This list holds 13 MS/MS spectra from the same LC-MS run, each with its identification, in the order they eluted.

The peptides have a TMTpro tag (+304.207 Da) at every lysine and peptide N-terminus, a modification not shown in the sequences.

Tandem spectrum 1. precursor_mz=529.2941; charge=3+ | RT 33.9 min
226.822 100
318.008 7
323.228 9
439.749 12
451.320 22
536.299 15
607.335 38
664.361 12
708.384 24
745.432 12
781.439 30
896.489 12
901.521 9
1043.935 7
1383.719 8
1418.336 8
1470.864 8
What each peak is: 451.32 y(1), 781.44 y(5), 439.75 y(6)^2, 536.30 b(3), 607.34 b(4), 708.38 b(5)
Leading candidate: GSSATPGGSEK 99%

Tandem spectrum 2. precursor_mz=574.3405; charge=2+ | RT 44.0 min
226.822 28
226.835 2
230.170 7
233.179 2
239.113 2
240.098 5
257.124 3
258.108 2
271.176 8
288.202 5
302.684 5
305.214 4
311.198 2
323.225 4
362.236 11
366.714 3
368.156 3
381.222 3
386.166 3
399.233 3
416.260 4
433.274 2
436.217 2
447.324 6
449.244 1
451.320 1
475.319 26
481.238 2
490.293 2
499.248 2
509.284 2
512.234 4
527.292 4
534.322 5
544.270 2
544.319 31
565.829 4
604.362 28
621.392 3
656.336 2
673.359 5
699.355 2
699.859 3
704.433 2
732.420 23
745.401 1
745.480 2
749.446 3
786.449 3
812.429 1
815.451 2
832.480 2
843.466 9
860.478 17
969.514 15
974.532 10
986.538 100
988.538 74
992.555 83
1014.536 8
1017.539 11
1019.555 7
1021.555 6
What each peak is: 288.20 y(2), 416.26 y(3), 544.32 y(4), 673.36 y(5), 786.45 y(6), 362.24 b(1), 475.32 b(2), 604.36 b(3), 732.42 b(4), 860.48 b(5), 271.18 y(2)-NH3, 399.23 y(3)-NH3, 527.29 y(4)-NH3, 656.34 y(5)-NH3, 447.32 a(2), 832.48 a(5), 565.83 prec-NH3^2, 368.16 EQQ-H2O internal, 386.17 EQQ internal, 499.25 IEQQ internal, 305.21 tag ion
Leading candidate: GIEQQLR 99%

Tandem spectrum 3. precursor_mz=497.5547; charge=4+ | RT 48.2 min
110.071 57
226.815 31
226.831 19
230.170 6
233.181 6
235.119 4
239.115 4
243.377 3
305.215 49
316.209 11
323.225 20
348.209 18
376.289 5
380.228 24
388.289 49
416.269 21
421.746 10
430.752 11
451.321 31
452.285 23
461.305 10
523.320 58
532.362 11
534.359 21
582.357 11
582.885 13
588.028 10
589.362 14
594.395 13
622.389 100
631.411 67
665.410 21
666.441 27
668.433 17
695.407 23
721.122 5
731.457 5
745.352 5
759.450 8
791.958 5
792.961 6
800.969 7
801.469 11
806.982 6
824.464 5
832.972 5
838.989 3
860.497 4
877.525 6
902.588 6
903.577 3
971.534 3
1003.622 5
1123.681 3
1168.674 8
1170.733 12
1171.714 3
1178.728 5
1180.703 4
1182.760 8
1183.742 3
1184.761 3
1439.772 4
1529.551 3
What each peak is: 451.32 y(1), 695.41 y(3), 348.21 y(3)^2, 452.29 b(1), 523.32 b(2), 622.39 b(3), 759.45 b(4), 380.23 b(4)^2, 860.50 b(5), 430.75 b(5)^2, 534.36 y(2)-CH4SO, 631.41 y(3)-CH4SO, 316.21 y(3)-CH4SO^2, 421.75 b(5)-H2O^2, 594.40 a(3), 731.46 a(4), 110.07 H immonium, 305.22 tag ion
Leading candidate: FAVHTKPM[Oxidation]K 99%

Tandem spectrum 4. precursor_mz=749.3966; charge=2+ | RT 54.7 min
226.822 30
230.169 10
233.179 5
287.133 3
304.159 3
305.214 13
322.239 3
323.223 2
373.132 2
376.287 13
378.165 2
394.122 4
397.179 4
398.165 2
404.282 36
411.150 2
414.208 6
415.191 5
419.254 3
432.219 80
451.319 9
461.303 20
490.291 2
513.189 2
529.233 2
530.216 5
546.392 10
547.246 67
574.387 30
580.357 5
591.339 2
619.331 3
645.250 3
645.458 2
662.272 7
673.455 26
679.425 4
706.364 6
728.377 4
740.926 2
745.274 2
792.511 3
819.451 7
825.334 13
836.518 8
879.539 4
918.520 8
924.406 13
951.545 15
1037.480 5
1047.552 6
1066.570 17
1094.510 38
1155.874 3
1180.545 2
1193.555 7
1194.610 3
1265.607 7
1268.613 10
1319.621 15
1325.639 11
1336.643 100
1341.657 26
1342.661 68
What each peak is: 304.16 y(2), 432.22 y(3), 547.25 y(4), 662.27 y(5), 825.33 y(6), 924.41 y(7), 1037.48 y(8), 1094.51 y(9), 404.28 b(1), 461.30 b(2), 574.39 b(3), 673.46 b(4), 836.52 b(5), 951.55 b(6), 1066.57 b(7), 287.13 y(2)-NH3, 414.21 y(3)-H2O, 415.19 y(3)-NH3, 529.23 y(4)-H2O, 530.22 y(4)-NH3, 645.25 y(5)-NH3, 376.29 a(1), 546.39 a(3), 645.46 a(4), 373.13 DQE internal, 378.17 VYD internal, 394.12 YDD internal, 305.21 tag ion
Leading candidate: VGIVYDDQER 99%
Looks chimeric with: NAESLVEK (2+, m/z 749.44): 451.32 y(1), 490.29 b(2), 580.36 y(2), 619.33 b(3), 679.43 y(3), 706.36 b(4), 792.51 y(4), 819.45 b(5), 879.54 y(5), 918.52 b(6)

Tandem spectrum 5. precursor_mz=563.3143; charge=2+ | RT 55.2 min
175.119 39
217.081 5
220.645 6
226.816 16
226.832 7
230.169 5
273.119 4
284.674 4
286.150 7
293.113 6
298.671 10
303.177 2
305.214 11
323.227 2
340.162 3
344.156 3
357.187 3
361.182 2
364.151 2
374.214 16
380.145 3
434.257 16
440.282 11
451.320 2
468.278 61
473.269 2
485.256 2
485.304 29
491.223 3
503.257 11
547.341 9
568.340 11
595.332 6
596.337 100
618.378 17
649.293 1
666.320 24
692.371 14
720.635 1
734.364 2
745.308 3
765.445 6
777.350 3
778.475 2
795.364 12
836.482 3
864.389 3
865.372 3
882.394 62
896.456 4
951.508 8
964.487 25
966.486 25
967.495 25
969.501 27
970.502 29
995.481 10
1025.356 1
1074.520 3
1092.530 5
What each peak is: 175.12 y(1), 361.18 y(3), 692.37 y(6), 434.26 b(1), 547.34 b(2), 618.38 b(3), 765.45 b(4), 836.48 b(5), 951.51 b(6), 273.12 y(2)-NH3, 344.16 y(3)-NH3, 491.22 y(4)-NH3, 305.21 tag ion
Leading candidate: ELAFADR 95%

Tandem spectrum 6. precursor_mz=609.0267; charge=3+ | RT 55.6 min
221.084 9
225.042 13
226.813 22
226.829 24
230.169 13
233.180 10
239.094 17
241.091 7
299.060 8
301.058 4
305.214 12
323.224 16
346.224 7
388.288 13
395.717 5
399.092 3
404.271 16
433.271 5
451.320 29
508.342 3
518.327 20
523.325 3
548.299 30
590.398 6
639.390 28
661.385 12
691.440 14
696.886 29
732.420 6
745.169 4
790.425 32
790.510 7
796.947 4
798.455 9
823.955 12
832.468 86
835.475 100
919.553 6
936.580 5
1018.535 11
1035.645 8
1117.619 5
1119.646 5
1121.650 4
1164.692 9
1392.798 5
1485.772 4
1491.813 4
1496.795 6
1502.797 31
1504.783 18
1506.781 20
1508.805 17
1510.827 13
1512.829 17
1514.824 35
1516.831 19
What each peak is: 451.32 y(1), 404.27 y(4)^2, 936.58 y(5), 1035.65 y(6), 518.33 y(6)^2, 1164.69 y(7), 639.39 y(8)^2, 1392.80 y(9), 732.42 y(10)^2, 433.27 b(2), 548.30 b(3), 661.39 b(4), 790.43 b(5), 1018.54 b(7), 590.40 y(2)-NH3, 691.44 y(3)-NH3, 346.22 y(3)-NH3^2, 790.51 y(4)-NH3, 919.55 y(5)-NH3, 305.21 tag ion
Leading candidate: GADLEVEVTRK 99%

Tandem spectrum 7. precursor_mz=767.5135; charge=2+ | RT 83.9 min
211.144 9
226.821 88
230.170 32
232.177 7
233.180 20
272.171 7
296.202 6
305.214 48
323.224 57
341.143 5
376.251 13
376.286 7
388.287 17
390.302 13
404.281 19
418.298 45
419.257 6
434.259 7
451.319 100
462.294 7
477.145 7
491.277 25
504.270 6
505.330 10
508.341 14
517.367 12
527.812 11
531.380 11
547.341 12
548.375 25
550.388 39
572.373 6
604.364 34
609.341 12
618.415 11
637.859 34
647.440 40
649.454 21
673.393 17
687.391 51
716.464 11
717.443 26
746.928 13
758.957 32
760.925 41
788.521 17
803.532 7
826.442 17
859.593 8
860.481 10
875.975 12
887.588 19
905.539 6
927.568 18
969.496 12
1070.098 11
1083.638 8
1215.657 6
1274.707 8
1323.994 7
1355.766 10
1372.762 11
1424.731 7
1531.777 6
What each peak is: 451.32 y(1), 550.39 y(2), 647.44 y(3), 803.53 y(5), 418.30 b(1), 531.38 b(2), 618.42 b(3), 788.52 b(5), 887.59 b(6), 390.30 a(1), 859.59 a(6), 305.21 tag ion
Leading candidate: LISLGVPVK 99%

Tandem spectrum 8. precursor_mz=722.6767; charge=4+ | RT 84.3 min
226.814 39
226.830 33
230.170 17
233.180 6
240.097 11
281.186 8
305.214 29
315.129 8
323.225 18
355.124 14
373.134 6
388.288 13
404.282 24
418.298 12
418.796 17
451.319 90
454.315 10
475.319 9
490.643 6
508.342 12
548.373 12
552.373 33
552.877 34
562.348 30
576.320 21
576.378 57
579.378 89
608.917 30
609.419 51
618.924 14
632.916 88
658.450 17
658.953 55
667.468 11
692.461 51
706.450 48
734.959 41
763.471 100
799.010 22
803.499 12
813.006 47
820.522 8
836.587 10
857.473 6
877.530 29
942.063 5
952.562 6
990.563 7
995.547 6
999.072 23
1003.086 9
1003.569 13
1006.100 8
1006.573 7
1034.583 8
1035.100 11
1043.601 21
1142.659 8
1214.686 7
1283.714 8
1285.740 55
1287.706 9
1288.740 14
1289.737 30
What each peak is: 451.32 y(1), 579.38 y(2), 692.46 y(3), 820.52 y(4), 1006.57 y(6), 404.28 b(1), 836.59 b(2), 418.80 b(2)^2, 576.38 b(5)^2, 632.92 b(6)^2, 706.45 b(7)^2, 734.96 b(8)^2, 763.47 b(9)^2, 813.01 b(10)^2, 877.53 b(11)^2, 999.07 b(13)^2, 1034.58 b(14)^2, 562.35 y(2)-NH3, 803.50 y(4)-NH3, 990.56 b(13)-NH3^2, 315.13 QDA internal, 355.12 EQD-H2O internal, 373.13 EQD internal, 576.32 PFALF internal, 305.21 tag ion
Leading candidate: VKPFALFGGVEQDAQIQK 99%

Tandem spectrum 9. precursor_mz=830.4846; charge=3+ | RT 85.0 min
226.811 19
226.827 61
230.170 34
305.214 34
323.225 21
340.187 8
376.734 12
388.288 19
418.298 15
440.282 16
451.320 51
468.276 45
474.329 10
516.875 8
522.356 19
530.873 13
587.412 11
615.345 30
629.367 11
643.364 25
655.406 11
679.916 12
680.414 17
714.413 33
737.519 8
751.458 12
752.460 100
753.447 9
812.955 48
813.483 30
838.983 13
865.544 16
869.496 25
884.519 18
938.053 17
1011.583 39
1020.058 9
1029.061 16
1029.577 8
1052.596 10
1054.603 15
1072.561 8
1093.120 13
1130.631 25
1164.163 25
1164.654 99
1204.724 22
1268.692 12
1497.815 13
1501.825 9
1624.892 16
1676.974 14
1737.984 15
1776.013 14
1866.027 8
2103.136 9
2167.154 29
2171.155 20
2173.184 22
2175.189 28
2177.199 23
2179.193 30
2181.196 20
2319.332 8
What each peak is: 451.32 y(1), 655.41 y(3), 752.46 y(4), 376.73 y(4)^2, 865.54 y(5), 1204.72 y(8), 1676.97 y(13), 838.98 y(13)^2, 938.05 y(15)^2, 1011.58 y(16)^2, 468.28 b(1), 615.35 b(2), 714.41 b(3), 813.48 b(4), 884.52 b(5), 643.36 b(9)^2, 1624.89 b(12), 812.96 b(12)^2, 1737.98 b(13), 869.50 b(13)^2, 1020.06 b(16)^2, 1268.69 b(9)-NH3, 440.28 a(1), 340.19 PIE internal, 305.21 tag ion
Leading candidate: YFVVATGSRPIEIPGFK 99%

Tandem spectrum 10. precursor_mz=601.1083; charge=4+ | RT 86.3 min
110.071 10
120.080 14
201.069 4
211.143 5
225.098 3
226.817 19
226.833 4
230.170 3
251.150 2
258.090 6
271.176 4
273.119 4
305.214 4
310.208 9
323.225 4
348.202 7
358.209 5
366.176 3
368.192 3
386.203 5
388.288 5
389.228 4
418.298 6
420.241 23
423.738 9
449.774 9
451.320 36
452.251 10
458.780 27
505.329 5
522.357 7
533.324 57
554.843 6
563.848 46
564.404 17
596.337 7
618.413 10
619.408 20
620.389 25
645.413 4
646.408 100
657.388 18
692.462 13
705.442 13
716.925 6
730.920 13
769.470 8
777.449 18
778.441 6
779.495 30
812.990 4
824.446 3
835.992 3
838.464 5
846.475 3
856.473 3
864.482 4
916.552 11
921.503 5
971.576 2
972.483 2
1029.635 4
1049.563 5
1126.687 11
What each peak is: 451.32 y(1), 564.40 y(2), 692.46 y(3), 779.50 y(4), 916.55 y(5), 458.78 y(5)^2, 1029.64 y(6), 1126.69 y(7), 563.85 y(7)^2, 620.39 y(8)^2, 705.44 y(10)^2, 769.47 y(12)^2, 812.99 y(13)^2, 420.24 b(1), 533.32 b(2), 646.41 b(3), 777.45 b(4), 864.48 b(5), 921.50 b(6), 1049.56 b(8), 449.77 y(5)-H2O^2, 554.84 y(7)-H2O^2, 846.48 b(5)-H2O, 505.33 a(2), 618.41 a(3), 211.14 LP internal, 225.10 HS internal, 251.15 LH internal, 273.12 SGAG internal, 348.20 PLH internal, 110.07 H immonium, 305.21 tag ion
Leading candidate: DLLMSGAGLLPLHSQLK 99%

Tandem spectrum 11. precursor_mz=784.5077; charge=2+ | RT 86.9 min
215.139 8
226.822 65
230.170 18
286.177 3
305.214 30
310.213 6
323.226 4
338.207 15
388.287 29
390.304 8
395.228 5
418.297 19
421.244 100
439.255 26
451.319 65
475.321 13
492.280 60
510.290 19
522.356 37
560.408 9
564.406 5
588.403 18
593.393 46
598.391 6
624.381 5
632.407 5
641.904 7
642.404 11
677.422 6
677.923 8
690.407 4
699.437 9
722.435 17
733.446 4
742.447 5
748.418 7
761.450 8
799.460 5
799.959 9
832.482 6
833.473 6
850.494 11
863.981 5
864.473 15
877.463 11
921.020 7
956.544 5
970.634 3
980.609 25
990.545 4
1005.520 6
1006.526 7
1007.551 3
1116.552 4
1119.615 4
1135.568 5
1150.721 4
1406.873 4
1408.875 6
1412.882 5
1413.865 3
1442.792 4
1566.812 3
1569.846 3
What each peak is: 451.32 y(1), 598.39 y(2), 699.44 y(3), 980.61 y(6), 1150.72 y(8), 418.30 b(1), 475.32 b(2), 588.40 b(3), 970.63 b(7), 390.30 a(1), 560.41 a(3), 286.18 ALT internal, 305.21 tag ion
Leading candidate: IGLPALTFK 98%

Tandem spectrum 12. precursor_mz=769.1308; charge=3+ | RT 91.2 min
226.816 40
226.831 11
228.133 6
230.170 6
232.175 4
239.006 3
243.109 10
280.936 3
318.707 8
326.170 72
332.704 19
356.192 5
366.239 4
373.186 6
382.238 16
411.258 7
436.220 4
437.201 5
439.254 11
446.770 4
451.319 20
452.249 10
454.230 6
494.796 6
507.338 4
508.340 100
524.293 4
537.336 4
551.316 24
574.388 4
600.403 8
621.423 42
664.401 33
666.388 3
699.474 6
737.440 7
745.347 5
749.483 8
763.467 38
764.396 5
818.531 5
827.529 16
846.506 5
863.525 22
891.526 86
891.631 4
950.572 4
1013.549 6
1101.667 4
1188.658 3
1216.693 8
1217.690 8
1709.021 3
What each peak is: 451.32 y(1), 508.34 y(2), 621.42 y(3), 749.48 y(4), 863.53 y(5), 452.25 b(1), 551.32 b(2), 664.40 b(3), 763.47 b(4), 891.53 b(5), 1101.67 b(7), 1216.69 b(8), 846.51 y(5)-NH3, 600.40 b(3)-CH4SO, 699.47 b(4)-CH4SO, 827.53 b(5)-CH4SO, 228.13 VQ internal, 243.11 NQ internal, 326.17 PLD internal, 356.19 LNQ internal, 439.25 PLDL internal, 454.23 QPLD internal, 1217.69 b(8) iso1
Leading candidate: M[Oxidation]VIVQPLDLLNQIGK 99%

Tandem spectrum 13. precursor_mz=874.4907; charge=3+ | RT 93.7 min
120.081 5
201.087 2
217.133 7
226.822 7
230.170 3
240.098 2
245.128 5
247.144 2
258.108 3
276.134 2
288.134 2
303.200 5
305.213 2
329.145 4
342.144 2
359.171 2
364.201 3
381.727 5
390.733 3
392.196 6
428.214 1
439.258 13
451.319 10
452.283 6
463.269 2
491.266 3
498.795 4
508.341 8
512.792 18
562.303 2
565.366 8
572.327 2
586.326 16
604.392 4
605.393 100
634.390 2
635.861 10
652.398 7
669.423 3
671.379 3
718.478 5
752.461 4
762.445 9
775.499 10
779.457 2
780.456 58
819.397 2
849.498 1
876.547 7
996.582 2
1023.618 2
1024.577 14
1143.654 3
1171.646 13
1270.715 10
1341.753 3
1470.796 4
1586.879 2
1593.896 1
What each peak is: 451.32 y(1), 508.34 y(2), 605.39 y(3), 303.20 y(3)^2, 718.48 y(4), 775.50 y(5), 876.55 y(6), 1023.62 y(7), 452.28 b(1), 565.37 b(2), 652.40 b(3), 780.46 b(4), 1024.58 b(6), 1171.65 b(7), 1270.72 b(8), 1341.75 b(9), 1470.80 b(10), 634.39 b(3)-H2O, 762.45 b(4)-H2O, 752.46 a(4), 996.58 a(6), 1143.65 a(7), 201.09 AE internal, 217.13 PF-CO internal, 240.10 EQ-H2O internal, 245.13 PF internal, 247.14 FV internal, 258.11 EQ internal, 276.13 QF internal, 329.15 AEQ internal, 392.20 PFF internal, 428.21 VAEQ internal, 491.27 PFFV internal, 562.30 PFFVA internal, 120.08 F immonium, 305.21 tag ion
Leading candidate: FLSQPFFVAEQFTGLPGK 99%

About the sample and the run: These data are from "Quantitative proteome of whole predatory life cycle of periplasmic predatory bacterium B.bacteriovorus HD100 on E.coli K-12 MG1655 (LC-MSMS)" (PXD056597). Organism(s): Bdellovibrio bacteriovorus HD100. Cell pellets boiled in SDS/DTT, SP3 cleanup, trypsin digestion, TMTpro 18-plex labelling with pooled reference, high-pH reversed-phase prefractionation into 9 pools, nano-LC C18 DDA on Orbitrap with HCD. The protein sample was treated with trypsin for digestion. MS used: Orbitrap Fusion Lumos.